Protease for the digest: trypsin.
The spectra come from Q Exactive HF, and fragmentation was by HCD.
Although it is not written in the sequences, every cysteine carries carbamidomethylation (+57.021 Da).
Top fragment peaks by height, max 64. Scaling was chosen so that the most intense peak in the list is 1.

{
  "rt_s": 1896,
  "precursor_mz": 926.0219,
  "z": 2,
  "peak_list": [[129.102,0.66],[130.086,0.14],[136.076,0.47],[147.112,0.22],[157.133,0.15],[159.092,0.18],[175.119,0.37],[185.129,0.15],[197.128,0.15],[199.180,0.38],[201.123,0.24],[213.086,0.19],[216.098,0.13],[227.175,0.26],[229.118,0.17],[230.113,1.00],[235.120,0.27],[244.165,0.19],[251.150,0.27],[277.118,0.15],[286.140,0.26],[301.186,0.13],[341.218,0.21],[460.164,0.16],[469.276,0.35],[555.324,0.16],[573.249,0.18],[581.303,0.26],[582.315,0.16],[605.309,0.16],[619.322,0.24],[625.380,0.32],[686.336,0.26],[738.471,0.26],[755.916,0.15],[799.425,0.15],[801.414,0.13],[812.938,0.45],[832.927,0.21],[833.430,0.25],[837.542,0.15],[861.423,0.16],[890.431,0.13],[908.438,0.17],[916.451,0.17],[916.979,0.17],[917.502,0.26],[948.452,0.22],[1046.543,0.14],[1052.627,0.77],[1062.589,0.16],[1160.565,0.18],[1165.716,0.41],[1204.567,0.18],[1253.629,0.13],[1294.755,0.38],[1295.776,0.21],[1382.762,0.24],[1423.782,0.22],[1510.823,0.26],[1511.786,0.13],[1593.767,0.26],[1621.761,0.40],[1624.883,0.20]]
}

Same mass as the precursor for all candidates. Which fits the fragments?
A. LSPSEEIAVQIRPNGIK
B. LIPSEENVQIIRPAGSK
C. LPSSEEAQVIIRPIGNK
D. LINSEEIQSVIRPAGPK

D

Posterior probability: 99%
Interpreted peaks: {"y10": 1052.63, "y1-18": 129.10, "y15^2": 812.94, "y11": 1165.72, "a2": 199.18, "y12": 1294.76, "y5": 469.28, "y6": 625.38, "y14": 1510.82, "y7": 738.47, "b6": 686.34, "b2": 227.18, "parent-17^2": 917.50, "b12": 1382.76, "y1": 147.11, "y13": 1423.78, "b3": 341.22, "y15": 1624.88, "y2": 244.17, "y14^2": 755.92, "b7": 799.43, "y8": 837.54, "y1-17": 130.09, "y3": 301.19, "int. QS": 216.10}